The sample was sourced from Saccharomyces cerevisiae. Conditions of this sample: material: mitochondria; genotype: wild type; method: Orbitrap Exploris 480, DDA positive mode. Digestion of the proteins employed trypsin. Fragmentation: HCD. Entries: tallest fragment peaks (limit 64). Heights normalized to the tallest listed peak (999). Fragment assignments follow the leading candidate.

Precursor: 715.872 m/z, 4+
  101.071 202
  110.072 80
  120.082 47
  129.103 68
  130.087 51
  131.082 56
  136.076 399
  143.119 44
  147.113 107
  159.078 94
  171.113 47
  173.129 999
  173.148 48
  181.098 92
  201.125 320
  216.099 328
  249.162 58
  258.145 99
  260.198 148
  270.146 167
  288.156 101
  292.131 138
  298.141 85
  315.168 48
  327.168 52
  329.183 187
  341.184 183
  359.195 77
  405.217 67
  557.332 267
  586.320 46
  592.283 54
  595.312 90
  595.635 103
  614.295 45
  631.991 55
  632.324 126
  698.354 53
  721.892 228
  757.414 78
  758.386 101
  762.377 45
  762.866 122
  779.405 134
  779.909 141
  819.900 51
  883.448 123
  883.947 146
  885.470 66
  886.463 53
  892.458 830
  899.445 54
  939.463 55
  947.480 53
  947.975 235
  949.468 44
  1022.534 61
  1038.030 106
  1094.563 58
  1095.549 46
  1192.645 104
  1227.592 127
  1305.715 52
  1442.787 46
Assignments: 173.129 [a2]; 892.458 [y16++]; 136.076 [Y immonium]; 216.099 [int SQ]; 201.125 [b2]; 557.332 [y5]; 947.975 [y17-NH3++]; 721.892 [y13++]; 101.071 [Q immonium]; 329.183 [int SQL]; 341.184 [b4-H2O]; 270.146 [b3-H2O]; 260.198 [y2]; 883.947 [y16-NH3++]; 779.909 [y14++ iso1]; 292.131 [int YQ]; 779.405 [y14++]; 883.448 [y16-H2O++]; 147.113 [y1]; 1038.030 [y18++]; 1192.645 [y11]; 288.156 [b3]; 258.145 [int SAV]; 159.078 [int SA]; 595.312 [y16+++]; 298.141 [int AEP]; 110.072 [H immonium]; 757.414 [y7]; 359.195 [b4]; 129.103 [y1-H2O]; 405.217 [int QLY]; 885.470 [y8]; 1022.534 [y9]; 1094.563 [y19++]; 131.082 [int SA-CO]; 947.480 [y17-H2O++]; 1305.715 [y12]; 130.087 [y1-NH3]; 315.168 [int VSQ]; 171.113 [int AV]; 1442.787 [y13]; 143.119 [int AV-CO]
Candidate: SLSAVSQLYQPEN(deam)HLGLHQAEPAEIK
Est. probability: 98%
Chemical formula: C126H198N34O42
Monoisotopic mass: 2859.4403 Da
Backbone bonds with an ion: 16 of 25
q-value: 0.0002
Source protein: Rotenone-insensitive NADH-ubiquinone oxidoreductase, mitochondrial (NDI1, P32340)
Protein's organism: Saccharomyces cerevisiae
Measured neutral mass: 2859.459 Da
Order not shown by the fragments: S1-L2, V5-Q7, Y9-Q10, P11-E12, G16-L17, A20-E21, P22-E24